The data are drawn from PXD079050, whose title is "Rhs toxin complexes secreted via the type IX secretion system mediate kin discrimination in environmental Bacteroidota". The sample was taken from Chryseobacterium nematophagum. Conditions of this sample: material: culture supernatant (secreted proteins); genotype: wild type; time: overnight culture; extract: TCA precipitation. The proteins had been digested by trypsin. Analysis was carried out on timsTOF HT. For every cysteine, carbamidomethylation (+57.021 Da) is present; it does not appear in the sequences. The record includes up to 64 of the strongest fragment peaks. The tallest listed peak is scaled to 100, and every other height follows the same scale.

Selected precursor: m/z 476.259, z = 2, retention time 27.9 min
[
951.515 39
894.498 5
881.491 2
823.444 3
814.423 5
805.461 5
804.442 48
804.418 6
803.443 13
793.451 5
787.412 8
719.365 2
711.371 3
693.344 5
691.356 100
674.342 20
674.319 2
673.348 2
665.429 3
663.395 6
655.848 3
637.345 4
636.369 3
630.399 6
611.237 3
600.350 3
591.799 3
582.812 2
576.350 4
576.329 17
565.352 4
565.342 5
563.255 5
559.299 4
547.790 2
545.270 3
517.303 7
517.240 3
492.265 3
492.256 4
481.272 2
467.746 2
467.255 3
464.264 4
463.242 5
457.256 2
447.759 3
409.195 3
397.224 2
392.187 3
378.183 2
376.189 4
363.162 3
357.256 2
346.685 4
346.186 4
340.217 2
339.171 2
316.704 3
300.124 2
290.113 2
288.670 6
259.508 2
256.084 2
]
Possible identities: {"FLDIRCK": "fairly confident"}
Mods: only the fixed ones
Calculated monoisotopic mass: 950.5008 Da
Matched intensity: 56%
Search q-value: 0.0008
Observed mass: 950.503 Da
Order taken from the database: R5-K7
Assignments:
[
951.515 39 [prec]
894.498 5 [unknown]
881.491 2 [unknown]
823.444 3 [unknown]
814.423 5 [unknown]
805.461 5 [unknown]
804.442 48 [y6]
804.418 6 [unknown]
803.443 13 [unknown]
793.451 5 [unknown]
787.412 8 [y6-NH3]
719.365 2 [unknown]
711.371 3 [unknown]
693.344 5 [unknown]
691.356 100 [y5]
674.342 20 [unknown]
674.319 2 [y5-NH3]
673.348 2 [y5-H2O]
665.429 3 [unknown]
663.395 6 [unknown]
655.848 3 [unknown]
637.345 4 [unknown]
636.369 3 [unknown]
630.399 6 [unknown]
611.237 3 [unknown]
600.350 3 [unknown]
591.799 3 [unknown]
582.812 2 [unknown]
576.350 4 [unknown]
576.329 17 [y4]
565.352 4 [unknown]
565.342 5 [unknown]
563.255 5 [unknown]
559.299 4 [y4-NH3]
547.790 2 [unknown]
545.270 3 [unknown]
517.303 7 [unknown]
517.240 3 [unknown]
492.265 3 [unknown]
492.256 4 [unknown]
481.272 2 [unknown]
467.746 2 [prec-NH3 2+]
467.255 3 [prec-H2O 2+]
464.264 4 [unknown]
463.242 5 [y3]
457.256 2 [unknown]
447.759 3 [unknown]
409.195 3 [unknown]
397.224 2 [unknown]
392.187 3 [unknown]
378.183 2 [unknown]
376.189 4 [b3]
363.162 3 [unknown]
357.256 2 [unknown]
346.685 4 [unknown]
346.186 4 [y5 2+]
340.217 2 [unknown]
339.171 2 [unknown]
316.704 3 [unknown]
300.124 2 [unknown]
290.113 2 [y2-NH3]
288.670 6 [y4 2+]
259.508 2 [unknown]
256.084 2 [unknown]
]